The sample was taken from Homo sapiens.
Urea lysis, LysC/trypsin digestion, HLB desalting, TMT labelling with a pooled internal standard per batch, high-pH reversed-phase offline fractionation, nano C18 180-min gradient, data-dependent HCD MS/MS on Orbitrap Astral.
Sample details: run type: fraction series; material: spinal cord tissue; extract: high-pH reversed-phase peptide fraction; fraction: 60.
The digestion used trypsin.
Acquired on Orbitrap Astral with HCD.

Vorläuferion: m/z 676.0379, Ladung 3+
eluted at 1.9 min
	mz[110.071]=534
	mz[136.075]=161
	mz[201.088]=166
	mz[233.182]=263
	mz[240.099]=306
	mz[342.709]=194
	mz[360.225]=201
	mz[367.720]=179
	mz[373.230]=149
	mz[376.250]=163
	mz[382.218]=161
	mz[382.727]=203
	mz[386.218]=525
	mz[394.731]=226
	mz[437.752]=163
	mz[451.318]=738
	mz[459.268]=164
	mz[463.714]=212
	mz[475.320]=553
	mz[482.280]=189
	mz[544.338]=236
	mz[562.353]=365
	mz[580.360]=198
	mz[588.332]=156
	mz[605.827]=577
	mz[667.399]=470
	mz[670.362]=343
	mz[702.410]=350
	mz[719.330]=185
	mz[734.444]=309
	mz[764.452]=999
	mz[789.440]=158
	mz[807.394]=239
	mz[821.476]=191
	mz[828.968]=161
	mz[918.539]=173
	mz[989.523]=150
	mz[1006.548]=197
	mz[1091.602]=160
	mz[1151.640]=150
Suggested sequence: (tmtpro)-AVSR(cit)SAEQQPSEK(tmtpro)
ID confidence: very likely
Modified residues: a TMTpro tag on the N-terminus, citrullination on R4 and a TMTpro tag on K13 | Formula: C73[13C]14H146N20[15N]4O30 | Theoretical neutral mass: 2025.0988 Da | Intensity explained: 52% | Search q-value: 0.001 | Protein: Calpastatin (CAST, P20810) | Location: 83-95 | Organism: Homo sapiens | Precursor neutral mass: 2025.092 Da
Peaks accounted for:
	mz[110.071]=534 unassigned
	mz[136.075]=161 unassigned
	mz[201.088]=166 internal AE
	mz[233.182]=263 unassigned
	mz[240.099]=306 unassigned
	mz[342.709]=194 unassigned
	mz[360.225]=201 b(4)²⁺
	mz[367.720]=179 unassigned
	mz[373.230]=149 unassigned
	mz[376.250]=163 b(1)
	mz[382.218]=161 unassigned
	mz[382.727]=203 y(4)²⁺
	mz[386.218]=525 unassigned
	mz[394.731]=226 b(5)-H2O²⁺
	mz[437.752]=163 y(5)-H2O²⁺
	mz[451.318]=738 y(1)
	mz[459.268]=164 unassigned
	mz[463.714]=212 unassigned
	mz[475.320]=553 b(2)
	mz[482.280]=189 unassigned
	mz[544.338]=236 b(3)-H2O
	mz[562.353]=365 b(3)
	mz[580.360]=198 y(2)
	mz[588.332]=156 unassigned
	mz[605.827]=577 unassigned
	mz[667.399]=470 y(3)
	mz[670.362]=343 precursor-NH3³⁺
	mz[702.410]=350 b(4)-NH3
	mz[719.330]=185 unassigned
	mz[734.444]=309 unassigned
	mz[764.452]=999 y(4)
	mz[789.440]=158 b(5)-NH3
	mz[807.394]=239 unassigned
	mz[821.476]=191 unassigned
	mz[828.968]=161 unassigned
	mz[918.539]=173 unassigned
	mz[989.523]=150 b(7)-NH3
	mz[1006.548]=197 b(7)
	mz[1091.602]=160 unassigned
	mz[1151.640]=150 unassigned